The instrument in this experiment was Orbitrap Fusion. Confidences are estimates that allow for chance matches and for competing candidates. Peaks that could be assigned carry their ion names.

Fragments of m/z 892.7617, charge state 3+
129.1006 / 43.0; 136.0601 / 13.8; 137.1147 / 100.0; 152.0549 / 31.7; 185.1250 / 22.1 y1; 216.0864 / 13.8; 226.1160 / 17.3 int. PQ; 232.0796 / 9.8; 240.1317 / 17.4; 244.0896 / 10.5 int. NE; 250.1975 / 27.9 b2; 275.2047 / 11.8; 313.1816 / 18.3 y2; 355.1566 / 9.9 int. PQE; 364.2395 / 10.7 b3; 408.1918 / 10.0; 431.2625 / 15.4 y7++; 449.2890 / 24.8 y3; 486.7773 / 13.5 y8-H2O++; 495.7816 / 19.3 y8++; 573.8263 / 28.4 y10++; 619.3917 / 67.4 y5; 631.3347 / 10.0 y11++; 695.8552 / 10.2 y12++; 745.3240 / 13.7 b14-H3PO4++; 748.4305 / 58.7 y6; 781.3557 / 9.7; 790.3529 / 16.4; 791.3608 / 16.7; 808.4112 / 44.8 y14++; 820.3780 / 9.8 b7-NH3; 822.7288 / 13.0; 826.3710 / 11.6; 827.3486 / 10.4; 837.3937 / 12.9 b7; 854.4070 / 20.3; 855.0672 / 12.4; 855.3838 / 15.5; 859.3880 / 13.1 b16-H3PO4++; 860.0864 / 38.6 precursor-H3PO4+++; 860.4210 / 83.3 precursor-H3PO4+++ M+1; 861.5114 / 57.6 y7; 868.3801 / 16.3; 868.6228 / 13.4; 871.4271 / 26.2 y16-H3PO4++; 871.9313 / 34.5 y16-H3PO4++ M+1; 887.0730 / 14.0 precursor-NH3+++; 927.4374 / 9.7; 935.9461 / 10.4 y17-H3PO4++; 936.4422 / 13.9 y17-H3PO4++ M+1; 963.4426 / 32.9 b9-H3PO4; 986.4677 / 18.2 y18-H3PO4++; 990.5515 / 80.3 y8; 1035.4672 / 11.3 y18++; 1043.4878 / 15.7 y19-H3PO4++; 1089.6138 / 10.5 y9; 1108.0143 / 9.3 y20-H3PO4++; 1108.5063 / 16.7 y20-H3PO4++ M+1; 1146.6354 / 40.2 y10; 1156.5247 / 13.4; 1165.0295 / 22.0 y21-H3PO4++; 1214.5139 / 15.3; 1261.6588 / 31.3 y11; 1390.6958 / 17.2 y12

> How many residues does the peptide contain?
It contains 23 residues.

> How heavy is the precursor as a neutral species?
M = (m/z − 1.00728) × 3 = 2675.263 Da.

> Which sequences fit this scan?
IK(+8.01)NENTEGS(+79.97)PQEDGVELEGLK(+8.01)QR(+10.01) - near certain, 99%

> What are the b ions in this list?
b2, b3 and b7.